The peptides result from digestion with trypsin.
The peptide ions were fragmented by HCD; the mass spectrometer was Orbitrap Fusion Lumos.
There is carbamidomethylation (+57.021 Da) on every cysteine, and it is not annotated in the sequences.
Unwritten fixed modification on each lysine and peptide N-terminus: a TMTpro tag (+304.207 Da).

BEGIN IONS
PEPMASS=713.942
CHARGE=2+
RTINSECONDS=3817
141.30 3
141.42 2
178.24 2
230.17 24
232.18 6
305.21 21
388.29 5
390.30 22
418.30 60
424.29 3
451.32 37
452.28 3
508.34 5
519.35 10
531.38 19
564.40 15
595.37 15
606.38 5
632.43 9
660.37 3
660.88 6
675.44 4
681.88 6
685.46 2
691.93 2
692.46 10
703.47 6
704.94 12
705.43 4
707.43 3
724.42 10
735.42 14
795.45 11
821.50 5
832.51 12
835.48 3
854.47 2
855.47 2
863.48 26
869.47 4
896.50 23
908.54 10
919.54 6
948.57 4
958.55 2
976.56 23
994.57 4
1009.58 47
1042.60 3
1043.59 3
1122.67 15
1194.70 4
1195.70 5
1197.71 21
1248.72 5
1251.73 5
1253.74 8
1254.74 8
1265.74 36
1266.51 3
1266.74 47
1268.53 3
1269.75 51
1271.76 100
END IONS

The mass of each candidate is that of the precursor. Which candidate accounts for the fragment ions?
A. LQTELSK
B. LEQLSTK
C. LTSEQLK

Answer: C
Matched b and y ions stand at 4 for A, 4 for B and 12 for C.

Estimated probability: 95%
Peak assignments: y1 (451.32), y2 (564.40), y3 (692.46), y4 (821.50), y5 (908.54), y6 (1009.58), b1 (418.30), b2 (519.35), b3 (606.38), b4 (735.42), b5 (863.48), b6 (976.56), y3-NH3 (675.44), b6-H2O (958.55), a1 (390.30), a4 (707.43), a5 (835.48), a6 (948.57), precursor-H2O 2+ (704.94), precursor-NH3 2+ (705.43), intact tag (305.21)
Probable second peptide in the scan: IITAESGK [z=2] - y2 (508.34), b2 (531.38), y3 (595.37), b3 (632.43), b4 (703.47), y4 (724.42), y5 (795.45), b5 (832.51), y6 (896.50), b6 (919.54)